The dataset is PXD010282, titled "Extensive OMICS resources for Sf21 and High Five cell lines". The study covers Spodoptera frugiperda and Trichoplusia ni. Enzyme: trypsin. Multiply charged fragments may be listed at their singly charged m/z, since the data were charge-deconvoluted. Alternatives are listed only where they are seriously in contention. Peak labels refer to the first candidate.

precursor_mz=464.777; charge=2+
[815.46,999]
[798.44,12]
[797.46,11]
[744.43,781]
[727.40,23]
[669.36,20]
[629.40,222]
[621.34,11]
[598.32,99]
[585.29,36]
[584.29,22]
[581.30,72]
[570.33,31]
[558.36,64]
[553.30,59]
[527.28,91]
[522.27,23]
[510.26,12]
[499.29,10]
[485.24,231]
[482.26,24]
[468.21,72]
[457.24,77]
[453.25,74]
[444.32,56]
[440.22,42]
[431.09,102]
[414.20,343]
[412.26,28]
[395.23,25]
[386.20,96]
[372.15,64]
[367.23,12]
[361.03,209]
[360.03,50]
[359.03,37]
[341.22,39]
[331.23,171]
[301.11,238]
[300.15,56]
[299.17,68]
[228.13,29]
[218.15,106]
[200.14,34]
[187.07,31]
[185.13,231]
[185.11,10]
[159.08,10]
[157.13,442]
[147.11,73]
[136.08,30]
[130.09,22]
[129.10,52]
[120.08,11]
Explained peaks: y1-H2O = 129.10; y1-NH3 = 130.09; y1 = 147.11; a2 = 157.13; internal-AD-CO = 159.08; b2 = 185.13; internal-AD = 187.07; y2-H2O = 200.14; y2 = 218.15; internal-NL = 228.13; internal-ANL = 299.17; b3 = 300.15; internal-DAN = 301.11; y3 = 331.23; internal-NLI = 341.22; internal-ADAN = 372.15; internal-ANLI = 412.26; internal-DANL = 414.20; y4 = 444.32; a5 = 457.24; b5-NH3 = 468.21; b5 = 485.24; y5 = 558.36; a6 = 570.33; b6-NH3 = 581.30; b6 = 598.32; y6 = 629.40; y7-NH3 = 727.40; y7 = 744.43; y8-H2O = 797.46; y8-NH3 = 798.44; y8 = 815.46
Interpretation: IADANLIAK [99%]
Formula: C41H73N11O13
Theoretical neutral mass: 927.5389 Da
Matched intensity: 83%
Bonds covered: 8 of 8
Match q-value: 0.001
From protein: Protein BUD31 homolog (LOC118264115, A0A2H1VBF8)
Position in protein: 83-91
Protein's organism: Spodoptera frugiperda